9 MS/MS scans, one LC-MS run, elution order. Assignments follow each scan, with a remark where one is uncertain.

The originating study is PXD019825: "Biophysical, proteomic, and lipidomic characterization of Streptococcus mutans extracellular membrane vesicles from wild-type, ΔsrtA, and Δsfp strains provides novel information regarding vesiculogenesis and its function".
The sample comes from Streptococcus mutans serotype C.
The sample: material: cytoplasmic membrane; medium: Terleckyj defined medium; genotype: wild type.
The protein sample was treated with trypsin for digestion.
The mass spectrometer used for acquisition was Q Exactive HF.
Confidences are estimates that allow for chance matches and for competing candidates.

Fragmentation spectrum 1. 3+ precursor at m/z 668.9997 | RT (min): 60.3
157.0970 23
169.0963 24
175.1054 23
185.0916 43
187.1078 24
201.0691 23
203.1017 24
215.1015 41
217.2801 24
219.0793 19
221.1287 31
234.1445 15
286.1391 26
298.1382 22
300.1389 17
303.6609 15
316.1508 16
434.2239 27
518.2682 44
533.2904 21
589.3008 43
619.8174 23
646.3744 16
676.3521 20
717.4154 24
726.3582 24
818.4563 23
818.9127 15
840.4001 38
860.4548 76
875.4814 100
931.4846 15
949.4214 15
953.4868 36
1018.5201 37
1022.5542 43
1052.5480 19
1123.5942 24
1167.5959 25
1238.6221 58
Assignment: TTTTTM(+15.99)IADVLNHAGQSAR picked at isotope +1
Confidence: very strong
Other possibilities: none in contention
PTMs: oxidation on M6; Monoisotopic mass: 2002.9742 Da; Matched intensity: 38%; Bond coverage: 10 of 18; From protein: UDP-N-acetylmuramoylalanine--D-glutamate ligase (murD, Q8DVE3); Location: 124-142
Peak assignments: 1238.6221 y12, 518.2682 y5, 589.3008 y6, 185.0916 b2-H2O, 840.4001 y8, 953.4868 y9, 286.1391 b3-H2O, 1167.5959 y11, 726.3582 y7, 203.1017 b2, 619.8174 y12^2, 175.1054 a2, 676.3521 y13^2, 1052.5480 y10

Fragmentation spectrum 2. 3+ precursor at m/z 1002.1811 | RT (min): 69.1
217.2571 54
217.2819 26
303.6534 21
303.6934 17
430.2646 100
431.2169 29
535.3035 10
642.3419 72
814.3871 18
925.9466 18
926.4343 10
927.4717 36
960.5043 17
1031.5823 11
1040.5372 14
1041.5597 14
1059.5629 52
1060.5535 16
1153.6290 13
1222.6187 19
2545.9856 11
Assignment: RLQHYYVVYGSQNNQLIIGDPDPSVK picked at isotope +1
Confidence: moderate
Other possibilities: RLQHYYVVYGSQN(+0.98)NQLIIGDPDPSVK (very weak)
Peak assignments for the leading candidate: 430.2646 y4, 642.3419 y6, 1059.5629 b8, 927.4717 y9, 431.2169 b6^2, 1222.6187 b9, 814.3871 y8, 925.9466 b15^2, 960.5043 b7, 1041.5597 b8-H2O, 1040.5372 y10, 1153.6290 y11, 535.3035 b4

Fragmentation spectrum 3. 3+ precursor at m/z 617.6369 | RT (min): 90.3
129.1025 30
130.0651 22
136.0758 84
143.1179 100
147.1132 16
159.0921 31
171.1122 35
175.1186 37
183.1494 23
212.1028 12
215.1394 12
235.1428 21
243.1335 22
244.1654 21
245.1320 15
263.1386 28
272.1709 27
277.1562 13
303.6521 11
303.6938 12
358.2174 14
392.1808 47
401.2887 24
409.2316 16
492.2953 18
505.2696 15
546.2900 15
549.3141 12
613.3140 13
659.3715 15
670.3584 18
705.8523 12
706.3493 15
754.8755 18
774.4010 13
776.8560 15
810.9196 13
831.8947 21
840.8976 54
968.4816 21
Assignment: AVGDALDLSHALAFTSPK with a calcium ion in place of two protons (+37.947 Da) (unlocalised)
Confidence: weak
Other possibilities: none in contention
Peak assignments: 143.1179 a2, 840.8976 y16^2, 171.1122 b2, 129.1025 y1-H2O, 831.8947 y16-H2O^2, 244.1654 y2, 754.8755 y14^2, 147.1132 y1, 409.2316 y8-NH3^2

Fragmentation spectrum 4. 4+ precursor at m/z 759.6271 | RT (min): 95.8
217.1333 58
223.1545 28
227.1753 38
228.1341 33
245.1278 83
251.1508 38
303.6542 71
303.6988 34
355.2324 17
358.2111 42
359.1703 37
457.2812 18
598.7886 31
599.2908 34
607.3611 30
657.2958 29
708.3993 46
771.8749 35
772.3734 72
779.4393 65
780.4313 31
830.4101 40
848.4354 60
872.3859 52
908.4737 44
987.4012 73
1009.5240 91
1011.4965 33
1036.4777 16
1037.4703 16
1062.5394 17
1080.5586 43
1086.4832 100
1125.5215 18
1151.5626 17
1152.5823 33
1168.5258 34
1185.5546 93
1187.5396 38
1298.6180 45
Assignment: LIQQYENM(+15.99)NLINPFIVVDTNHDNSGK picked at isotope +3
Confidence: moderate
Other possibilities: none in contention
Peak assignments: 1086.4832 y10, 1185.5546 y11, 987.4012 y9, 772.3734 y14^2 13C, 872.3859 y8, 1298.6180 y12, 358.2111 internal PFI, 227.1753 b2, 359.1703 internal NPF, 771.8749 y14^2, 1168.5258 y11-NH3, 1011.4965 precursor^3, 657.2958 y6, 457.2812 internal PFIV, 355.2324 b3, 1036.4777 b8

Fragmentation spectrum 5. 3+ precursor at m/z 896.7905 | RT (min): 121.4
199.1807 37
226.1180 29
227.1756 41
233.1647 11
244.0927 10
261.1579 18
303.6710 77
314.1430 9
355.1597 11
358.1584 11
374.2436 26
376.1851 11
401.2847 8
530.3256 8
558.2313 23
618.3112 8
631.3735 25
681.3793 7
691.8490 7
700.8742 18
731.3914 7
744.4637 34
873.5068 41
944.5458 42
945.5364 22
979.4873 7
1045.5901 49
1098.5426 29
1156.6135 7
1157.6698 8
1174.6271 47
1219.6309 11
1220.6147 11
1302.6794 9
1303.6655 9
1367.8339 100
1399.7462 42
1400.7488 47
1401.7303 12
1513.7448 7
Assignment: ILFLDEPAAGM(+15.99)NPQETAELTELIR picked at isotope +1
Confidence: moderate
Other possibilities: ILFLDEPAAGM(+15.99)N(+0.98)PQETAELTELIR (very weak); ILFLDEPAAGM(+15.99)NPQ(+0.98)ETAELTELIR (very weak)
From protein: ABC transporter ATP-binding protein (IGS65_000435, A0AAX1K376); Location: 172-195
Peak assignments for the leading candidate: 1045.5901 y9, 1400.7488 y12 13C, 1174.6271 y10, 944.5458 y8, 1399.7462 y12, 873.5068 y7, 227.1756 b2, 199.1807 a2, 744.4637 y6, 226.1180 internal PQ, 374.2436 b3, 631.3735 y5, 558.2313 internal PAAGM(+15.99)N, 261.1579 internal LF, 233.1647 internal LF-CO, 376.1851 internal FLD, 358.1584 internal LDE, 355.1597 internal PQE, 1302.6794 y11, 401.2847 y3, 530.3256 y4, 1156.6135 y10-H2O, 1513.7448 b14, 731.3914 b6, 691.8490 y12-NH3^2

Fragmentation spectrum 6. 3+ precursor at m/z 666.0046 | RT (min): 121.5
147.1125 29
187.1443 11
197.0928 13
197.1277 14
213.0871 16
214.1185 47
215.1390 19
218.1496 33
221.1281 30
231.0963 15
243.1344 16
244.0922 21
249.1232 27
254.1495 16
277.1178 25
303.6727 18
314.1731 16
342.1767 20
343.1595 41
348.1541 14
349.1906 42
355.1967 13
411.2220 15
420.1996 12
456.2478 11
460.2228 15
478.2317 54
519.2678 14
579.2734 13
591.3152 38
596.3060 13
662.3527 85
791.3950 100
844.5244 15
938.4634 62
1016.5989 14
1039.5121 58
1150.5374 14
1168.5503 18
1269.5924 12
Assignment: VNQ(+0.98)IGTLTETFEAIEMAK
Confidence: strong
Other possibilities: none in contention
PTMs: deamidation on Q3; Monoisotopic mass: 1994.9871 Da; Matched intensity: 86%; Bond coverage: 14 of 17; From protein: Enolase (eno, Q8DTS9); Location: 342-359
Peak assignments: 791.3950 y7, 662.3527 y6, 938.4634 y8, 1039.5121 y9, 478.2317 y4, 214.1185 b2, 349.1906 y3, 343.1595 b3, 591.3152 y5, 218.1496 y2, 221.1281 internal TF-CO, 147.1125 y1, 249.1232 internal TF, 277.1178 internal FE, 244.0922 internal NQ(+0.98), 215.1390 internal TL, 1168.5503 y10, 243.1344 internal Q(+0.98)I, 213.0871 internal TE-H2O, 314.1731 internal EAI, 231.0963 internal TE, 460.2228 y4-H2O, 1150.5374 y10-H2O, 197.1277 internal TL-H2O, 348.1541 internal FEA, 197.0928 b2-NH3, 596.3060 b6-H2O, 1269.5924 y11, 456.2478 b4, 187.1443 internal TL-CO

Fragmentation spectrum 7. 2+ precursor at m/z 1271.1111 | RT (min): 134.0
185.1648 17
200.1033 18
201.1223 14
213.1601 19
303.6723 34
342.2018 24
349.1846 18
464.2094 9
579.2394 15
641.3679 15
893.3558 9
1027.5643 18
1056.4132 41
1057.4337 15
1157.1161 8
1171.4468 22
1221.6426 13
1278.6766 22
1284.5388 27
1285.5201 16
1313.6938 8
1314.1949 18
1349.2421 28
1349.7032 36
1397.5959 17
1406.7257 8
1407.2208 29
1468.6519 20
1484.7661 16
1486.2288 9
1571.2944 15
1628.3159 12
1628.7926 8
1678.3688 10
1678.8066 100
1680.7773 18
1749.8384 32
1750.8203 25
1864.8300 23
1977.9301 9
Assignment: SLAQYLDAPIAIIDYAQDDDSSR picked at isotope +1
Confidence: very strong
Other possibilities: none in contention
PTMs: none; Monoisotopic mass: 2539.2078 Da; Matched intensity: 49%; Bond coverage: 14 of 22; From protein: Putative ribose-phosphate pyrophosphokinase 2 (prs2, Q8DU94); Location: 186-208
Peak assignments: 1678.8066 y15, 1056.4132 y9, 1749.8384 y16, 1284.5388 y11, 342.2018 internal IID, 1864.8300 y17, 1171.4468 y10, 1468.6519 y13, 200.1033 internal AQ, 349.1846 y3, 1397.5959 y12, 579.2394 y5, 201.1223 b2, 893.3558 y8, 1977.9301 y18, 464.2094 y4

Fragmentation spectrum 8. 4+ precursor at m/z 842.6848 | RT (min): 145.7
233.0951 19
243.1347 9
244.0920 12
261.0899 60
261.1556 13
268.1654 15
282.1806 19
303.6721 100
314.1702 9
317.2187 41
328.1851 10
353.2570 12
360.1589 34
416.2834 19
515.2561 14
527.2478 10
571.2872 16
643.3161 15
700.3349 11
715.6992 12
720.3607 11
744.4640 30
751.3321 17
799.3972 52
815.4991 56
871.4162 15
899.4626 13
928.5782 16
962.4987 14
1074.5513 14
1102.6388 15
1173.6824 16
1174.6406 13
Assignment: MEVLDYPLLANNNIGAGC(+57.02)TFASSIASQIVLGK picked at isotope +1
Confidence: moderate
Other possibilities: none in contention
Peak assignments: 261.0899 b2, 815.4991 y8, 317.2187 y3, 360.1589 b3, 744.4640 y7, 233.0951 a2, 416.2834 y4, 751.3321 b6, 928.5782 y9, 1173.6824 y12, 1102.6388 y11, 1074.5513 b9, 328.1851 internal VLD

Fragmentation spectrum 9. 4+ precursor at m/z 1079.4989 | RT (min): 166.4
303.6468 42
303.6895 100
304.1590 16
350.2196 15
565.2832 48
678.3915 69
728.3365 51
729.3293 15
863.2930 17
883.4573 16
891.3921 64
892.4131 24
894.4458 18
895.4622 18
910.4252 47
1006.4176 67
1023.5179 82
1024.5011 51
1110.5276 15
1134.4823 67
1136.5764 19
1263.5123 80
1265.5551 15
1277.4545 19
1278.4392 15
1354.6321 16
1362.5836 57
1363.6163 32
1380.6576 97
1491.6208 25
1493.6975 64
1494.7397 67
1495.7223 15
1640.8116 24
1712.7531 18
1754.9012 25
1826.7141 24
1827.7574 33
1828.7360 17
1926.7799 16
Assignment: HVLSQISEEIEDIFLGM(+15.99)GFQVVDGYEVEQDYYNFER picked at isotope +1
Confidence: moderate
Other possibilities: HVLSQISEEIEDIFLGM(+15.99)GFQ(+0.98)VVDGYEVEQDYYNFER (very weak)
From protein: Phenylalanine--tRNA ligase alpha subunit (pheS, Q8CWX1); Location: 112-147
Peak assignments for the leading candidate: 1380.6576 b12, 1023.5179 b9, 1263.5123 y9, 678.3915 b6, 1134.4823 y8, 1006.4176 y7, 891.3921 y6, 1362.5836 y10, 728.3365 y5, 565.2832 y4, 1363.6163 b12-NH3, 1491.6208 y11, 1826.7141 y14, 1640.8116 b14, 1136.5764 b10, 894.4458 b8, 304.1590 y2, 350.2196 b3